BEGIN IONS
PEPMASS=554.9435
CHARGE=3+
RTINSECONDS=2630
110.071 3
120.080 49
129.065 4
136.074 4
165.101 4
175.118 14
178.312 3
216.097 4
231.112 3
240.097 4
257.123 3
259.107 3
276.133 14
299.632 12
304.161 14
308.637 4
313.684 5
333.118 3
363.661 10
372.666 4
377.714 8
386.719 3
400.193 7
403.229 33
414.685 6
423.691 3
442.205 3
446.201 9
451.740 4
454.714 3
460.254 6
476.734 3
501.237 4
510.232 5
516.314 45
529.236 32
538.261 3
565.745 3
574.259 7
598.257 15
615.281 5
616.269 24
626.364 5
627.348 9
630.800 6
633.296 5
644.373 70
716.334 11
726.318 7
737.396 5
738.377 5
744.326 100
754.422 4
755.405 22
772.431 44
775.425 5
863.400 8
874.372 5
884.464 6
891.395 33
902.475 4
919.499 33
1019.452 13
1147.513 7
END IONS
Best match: RENESQFQQLVER
Probability: 99%
Other contenders: none close
Modifications: none | Share of listed intensity explained: 89% | Bond coverage: 10 of 12 | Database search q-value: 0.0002
Annotation: imm(F) = 120.080; y1 = 175.118; int. SQ = 216.097; int. QQ = 257.123; int. QF = 276.133; b5-H2O^2+ = 299.632; y2 = 304.161; b5^2+ = 308.637; y5-H2O^2+ = 313.684; b6-H2O^2+ = 363.661; b6^2+ = 372.666; y6-H2O^2+ = 377.714; y6^2+ = 386.719; b3 = 400.193; y3 = 403.229; b7^2+ = 446.201; y7-NH3^2+ = 451.740; y7^2+ = 460.254; a4 = 501.237; b8^2+ = 510.232; y4 = 516.314; b4 = 529.236; b9-NH3^2+ = 565.745; b9^2+ = 574.259; b5-H2O = 598.257; b5 = 616.269; y5-H2O = 626.364; y5-NH3 = 627.348; b10^2+ = 630.800; y5 = 644.373; a6 = 716.334; b6-H2O = 726.318; b6 = 744.326; y6-H2O = 754.422; y6-NH3 = 755.405; y6 = 772.431; a7 = 863.400; b7-NH3 = 874.372; b7 = 891.395; y7-NH3 = 902.475; y7 = 919.499; b8 = 1019.452; b9 = 1147.513

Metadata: Organisms in this study: Yarrowia lipolytica and Rhodotorula toruloides. Recorded for this sample: strain: IFO0880; material: cells; method: label-free data-dependent acquisition, Orbitrap Fusion Lumos. Protease: trypsin. Fragmentation was done with HCD.